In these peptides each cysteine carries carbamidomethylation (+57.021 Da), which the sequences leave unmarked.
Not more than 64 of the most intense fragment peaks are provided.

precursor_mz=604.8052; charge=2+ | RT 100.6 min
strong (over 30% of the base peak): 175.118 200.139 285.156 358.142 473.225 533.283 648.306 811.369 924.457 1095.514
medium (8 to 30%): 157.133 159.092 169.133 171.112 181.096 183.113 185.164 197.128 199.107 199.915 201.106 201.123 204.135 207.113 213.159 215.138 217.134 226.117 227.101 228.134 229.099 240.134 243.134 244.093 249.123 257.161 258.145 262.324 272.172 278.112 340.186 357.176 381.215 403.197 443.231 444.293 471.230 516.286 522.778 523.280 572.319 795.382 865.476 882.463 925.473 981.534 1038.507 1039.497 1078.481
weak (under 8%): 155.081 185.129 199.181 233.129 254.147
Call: IGNLYDFNPR, probability 99%
Modifications: none
Molecular formula: C55H81N15O16
Precursor error: -2.3 ppm
Matched intensity: 38%
Species: Aquifex aeolicus
Precursor neutral mass: 1207.596 Da
Peaks accounted for:
  811.369 y6
  285.156 b3
  648.306 y5
  533.283 y4
  1095.514 y9
  175.118 y1
  924.457 y7
  171.112 b2
  272.172 y2
  1078.481 y9-NH3
  1038.507 y8
  257.161 a3
  381.215 b4-NH3

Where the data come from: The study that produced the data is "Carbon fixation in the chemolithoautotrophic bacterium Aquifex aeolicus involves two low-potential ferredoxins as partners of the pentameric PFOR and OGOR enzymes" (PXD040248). The origin of the sample is Aquifex aeolicus. Recorded for this sample: strain: VF5; material: cells; medium: SME mineral medium with thiosulfate under H2/CO2; time: late exponential phase; extract: total protein extract (5% SDS), S-Trap digestion. Digested with trypsin. Mass spectrometer: Q Exactive. Fragmentation method: HCD.